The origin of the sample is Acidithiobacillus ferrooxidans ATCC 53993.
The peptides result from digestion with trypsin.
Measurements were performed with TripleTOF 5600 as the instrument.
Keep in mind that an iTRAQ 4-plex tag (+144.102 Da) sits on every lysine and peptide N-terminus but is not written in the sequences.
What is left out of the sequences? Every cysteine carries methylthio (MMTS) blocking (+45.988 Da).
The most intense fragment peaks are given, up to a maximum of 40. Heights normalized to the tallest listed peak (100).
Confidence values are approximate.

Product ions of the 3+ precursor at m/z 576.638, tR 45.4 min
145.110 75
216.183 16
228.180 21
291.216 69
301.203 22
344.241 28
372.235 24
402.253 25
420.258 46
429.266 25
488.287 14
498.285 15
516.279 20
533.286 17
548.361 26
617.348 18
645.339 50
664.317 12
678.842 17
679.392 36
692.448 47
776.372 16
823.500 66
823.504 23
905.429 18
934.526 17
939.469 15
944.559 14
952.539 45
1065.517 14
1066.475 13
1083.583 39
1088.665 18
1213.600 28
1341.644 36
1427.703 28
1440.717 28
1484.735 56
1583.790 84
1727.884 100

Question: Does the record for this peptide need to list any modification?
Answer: Negative.

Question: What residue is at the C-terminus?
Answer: Lysine, K.

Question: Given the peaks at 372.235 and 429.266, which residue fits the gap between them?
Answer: Here the gap is 57.031, a match for glycine (G) with its residue mass of 57.021.

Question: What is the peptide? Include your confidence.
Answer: VGAGSEMEMKEK
Match probability: 0.99

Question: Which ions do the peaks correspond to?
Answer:
mz,ion
145.11,cleaved tag
216.18,a1
291.22,y1
301.20,b2
344.24,a3
372.24,b3
402.25,y2-H2O
420.26,y2
429.27,b4
498.29,b5-H2O
533.29,y6-H2O^2
645.34,b6
678.84,y9^2
692.45,y3
776.37,b7
823.50,y4
905.43,b8
934.53,y5-H2O
952.54,y5
1083.58,y6
1427.70,y10
1484.74,y11